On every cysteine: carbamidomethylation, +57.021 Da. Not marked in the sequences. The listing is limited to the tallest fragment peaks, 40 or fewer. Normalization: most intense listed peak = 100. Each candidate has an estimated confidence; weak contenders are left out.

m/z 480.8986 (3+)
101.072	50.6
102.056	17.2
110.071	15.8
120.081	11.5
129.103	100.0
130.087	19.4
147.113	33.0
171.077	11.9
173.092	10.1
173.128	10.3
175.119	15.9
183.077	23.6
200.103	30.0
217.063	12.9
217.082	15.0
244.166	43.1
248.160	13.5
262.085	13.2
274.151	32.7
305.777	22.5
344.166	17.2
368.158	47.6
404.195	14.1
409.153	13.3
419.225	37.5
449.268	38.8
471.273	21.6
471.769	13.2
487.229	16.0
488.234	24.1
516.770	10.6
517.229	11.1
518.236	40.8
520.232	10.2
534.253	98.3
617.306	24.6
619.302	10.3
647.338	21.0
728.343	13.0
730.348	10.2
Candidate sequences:
  M[+15.9949]NFKQELN[+0.9840]GNTK 0.98
PTMs: oxidation on M1 and deamidation on N8; Calculated monoisotopic mass: 1439.6715 Da; Bonds covered: 7 of 11; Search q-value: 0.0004; From protein: Apolipoprotein B-100 (APOB, P04114); Protein positions: 3438-3449; Observed mass: 1439.674 Da
Interpreted peaks: 147.113: y1, 248.160: y2, 419.225: y4, 534.253: y5, 647.338: y6, 516.770: y9 2+, 262.085: b2, 409.153: b3, 129.103: y1-H2O, 130.087: y1-NH3, 173.092: y3-NH3 2+, 517.229: y5-NH3, 730.348: b6-CH4SO, 101.072: immonium Q, 102.056: immonium E, 120.081: immonium F

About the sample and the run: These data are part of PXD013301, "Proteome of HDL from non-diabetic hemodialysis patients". The sample originates from Homo sapiens. Experimental condition: material: HDL from plasma; clinical group: hemodialysis, non-diabetic. Proteolysis: trypsin. The experiment used Q Exactive as its mass spectrometer.